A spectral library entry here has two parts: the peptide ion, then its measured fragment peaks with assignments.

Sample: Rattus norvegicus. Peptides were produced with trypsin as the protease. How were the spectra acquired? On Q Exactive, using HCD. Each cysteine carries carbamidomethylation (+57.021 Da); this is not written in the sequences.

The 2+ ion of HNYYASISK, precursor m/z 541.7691
147.113	29	y1
166.061	15	?
173.129	24	?
175.119	20	?
185.092	5	?
199.073	5	?
200.139	7	?
201.124	6	?
207.088	7	?
207.125	7	?
216.133	5	y2-H2O
234.145	30	y2
235.082	10	b2-NH3
235.119	92	?
241.405	4	?
244.165	8	?
252.108	22	b2
272.172	28	?
283.720	5	?
289.134	11	?
298.098	8	?
300.784	7	?
306.159	8	?
307.143	100	?
395.147	27	?
397.164	6	b3-H2O
413.159	8	?
441.179	8	?
444.201	41	?
447.236	6	?
454.185	16	?
505.292	5	y5
505.713	5	?
522.179	7	?
523.243	15	?
591.292	18	?
649.270	7	b5
718.295	14	b6-H2O
719.309	6	?
736.305	10	b6
748.375	6	?
751.329	6	?
794.415	7	?
831.398	6	?
866.346	9	?
907.494	6	?
945.463	6	y8
946.452	7	?
1004.538	6	?
ID confidence: 99%